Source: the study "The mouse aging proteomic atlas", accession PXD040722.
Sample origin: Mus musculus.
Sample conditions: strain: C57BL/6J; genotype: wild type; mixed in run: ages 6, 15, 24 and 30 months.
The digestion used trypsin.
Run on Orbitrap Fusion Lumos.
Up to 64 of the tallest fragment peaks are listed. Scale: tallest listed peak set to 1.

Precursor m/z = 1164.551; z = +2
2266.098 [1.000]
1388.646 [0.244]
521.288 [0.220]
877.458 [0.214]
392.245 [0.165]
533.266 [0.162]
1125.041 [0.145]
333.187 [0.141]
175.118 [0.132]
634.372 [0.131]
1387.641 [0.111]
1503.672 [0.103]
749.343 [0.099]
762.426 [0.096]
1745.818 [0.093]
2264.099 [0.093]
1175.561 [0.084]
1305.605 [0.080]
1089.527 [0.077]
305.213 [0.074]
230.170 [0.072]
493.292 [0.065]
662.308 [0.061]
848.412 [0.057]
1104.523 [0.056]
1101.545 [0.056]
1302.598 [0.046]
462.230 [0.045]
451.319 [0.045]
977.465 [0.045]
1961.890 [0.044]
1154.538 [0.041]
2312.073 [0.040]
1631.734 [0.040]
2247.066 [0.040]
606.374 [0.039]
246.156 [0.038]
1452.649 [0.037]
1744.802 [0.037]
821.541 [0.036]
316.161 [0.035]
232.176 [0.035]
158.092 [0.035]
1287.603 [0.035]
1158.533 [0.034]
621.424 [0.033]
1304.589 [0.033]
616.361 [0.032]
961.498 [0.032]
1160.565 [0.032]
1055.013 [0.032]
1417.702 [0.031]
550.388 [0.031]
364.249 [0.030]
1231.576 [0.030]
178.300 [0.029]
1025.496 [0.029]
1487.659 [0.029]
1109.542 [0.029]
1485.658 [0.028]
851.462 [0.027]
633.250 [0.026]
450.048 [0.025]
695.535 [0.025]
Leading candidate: (+304.21)-SELQDM(+15.99)EAQQVSEAESAR, 99%
Elemental formula: C87[13C]7H155N25[15N]2O39S; Calculated monoisotopic mass: 2327.0872 Da; Explained intensity: 43%; Protein: Golgin subfamily A member 5 (Golga5, Q9QYE6); Residues: 492-509; Order taken from the database: M6-E7
Peak assignments: 158.092 y1-NH3; 175.118 y1; 246.156 y2; 305.213 whole tag; 316.161 y3-NH3; 333.187 y3; 364.249 a1; 392.245 b1; 462.230 y4; 493.292 a2; 521.288 b2; 533.266 y5; 606.374 a3; 616.361 b3-H2O; 634.372 b3; 662.308 y6; 749.343 y7; 762.426 b4; 848.412 y8; 877.458 b5; 1104.523 y10; 1158.533 y11-NH3; 1160.565 b8-CH4SO; 1175.561 y11; 1387.641 y13-CH4SO